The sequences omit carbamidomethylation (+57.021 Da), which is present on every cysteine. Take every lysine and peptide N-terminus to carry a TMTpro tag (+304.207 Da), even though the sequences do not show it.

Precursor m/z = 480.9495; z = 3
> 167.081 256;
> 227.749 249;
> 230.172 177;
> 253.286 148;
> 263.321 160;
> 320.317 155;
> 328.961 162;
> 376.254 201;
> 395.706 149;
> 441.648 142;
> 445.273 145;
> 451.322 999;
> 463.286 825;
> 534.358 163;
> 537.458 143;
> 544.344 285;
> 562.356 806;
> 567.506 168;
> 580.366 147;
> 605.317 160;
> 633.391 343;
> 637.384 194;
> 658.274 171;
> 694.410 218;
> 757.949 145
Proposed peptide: ASVANGGEK
Assignment confidence: secure
Modifications: only the fixed ones
Molecular formula: C49[13C]14H107N13[15N]4O20
Theoretical neutral mass: 1439.8229 Da
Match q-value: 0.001
Protein's organism: Homo sapiens
Precursor neutral mass: 1439.827 Da
Stretches of unproven order: none
Peak labels:
m/z 376.25: b1
m/z 445.27: b2-18
m/z 451.32: y1
m/z 463.29: b2
m/z 534.36: a3
m/z 544.34: b3-18
m/z 562.36: b3
m/z 580.37: y2
m/z 633.39: b4
m/z 637.38: y3
m/z 694.41: y4

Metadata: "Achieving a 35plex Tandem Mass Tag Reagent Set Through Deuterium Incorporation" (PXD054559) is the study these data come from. The sample originates from Homo sapiens. Recorded for this sample: material: cells. Protease: trypsin. MS2 fragmentation method: HCD.